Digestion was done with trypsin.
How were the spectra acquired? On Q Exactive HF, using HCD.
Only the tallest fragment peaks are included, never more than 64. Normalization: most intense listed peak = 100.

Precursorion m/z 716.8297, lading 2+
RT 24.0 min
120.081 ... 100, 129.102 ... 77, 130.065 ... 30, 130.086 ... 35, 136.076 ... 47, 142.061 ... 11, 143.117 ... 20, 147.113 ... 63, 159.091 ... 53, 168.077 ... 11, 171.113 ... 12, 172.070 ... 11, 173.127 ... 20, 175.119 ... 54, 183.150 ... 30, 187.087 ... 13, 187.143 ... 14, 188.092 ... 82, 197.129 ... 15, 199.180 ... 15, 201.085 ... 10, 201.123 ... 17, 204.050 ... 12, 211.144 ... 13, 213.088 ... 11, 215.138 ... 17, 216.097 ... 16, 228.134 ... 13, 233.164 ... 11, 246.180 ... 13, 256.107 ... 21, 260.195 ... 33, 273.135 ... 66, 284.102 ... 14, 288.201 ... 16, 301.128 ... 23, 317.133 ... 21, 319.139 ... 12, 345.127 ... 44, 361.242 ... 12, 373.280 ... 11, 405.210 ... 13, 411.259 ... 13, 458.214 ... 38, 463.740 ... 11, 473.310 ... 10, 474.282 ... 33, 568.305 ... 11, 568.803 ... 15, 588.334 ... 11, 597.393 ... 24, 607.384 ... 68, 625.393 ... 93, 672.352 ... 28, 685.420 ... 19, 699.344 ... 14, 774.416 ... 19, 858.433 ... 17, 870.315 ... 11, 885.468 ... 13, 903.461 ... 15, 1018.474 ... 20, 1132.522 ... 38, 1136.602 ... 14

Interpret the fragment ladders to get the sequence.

With a charge of 2+, the precursor at m/z 716.8297 amounts to 1431.645 Da as a neutral molecule.

y series, read from the C-terminus, starting from water plus a proton (19.018):
y1 147.113: +128.095 = K
y2 246.180: +99.067 = V
y4 473.310: +227.130 = tentatively A + R, or L/I + N, or Q + V, order unknown
y5 588.334: +115.024 = D
y6 774.416: +186.082 = W
y7 903.461: +129.045 = E
y8 1018.474: +115.013 = D
y9 1132.522: +114.048 = N
Whole peptide (MH+) minus the last y ion: 300.13 = tentatively H + Y, or N + W, order unknown

Partial sequence: (300.13 Da)NDEWD(227.130 Da)VK.

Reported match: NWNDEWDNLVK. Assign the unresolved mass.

The gap of 300.13 is NW, calculated 300.122.
The gap of 227.130 is NL, calculated 227.127.
Whole peptide: calculated 1431.642 Da, measured 1431.645.

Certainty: 99%
Ion assignments:
129.102 y(1)-H2O
273.135 a(2)
147.113 y(1)
159.091 imm W
1132.522 y(9)
130.086 y(1)-NH3
301.128 b(2)
1018.474 y(8)
774.416 y(6)
903.461 y(7)
284.102 b(2)-NH3
246.180 y(2)
588.334 y(5)
473.310 y(4)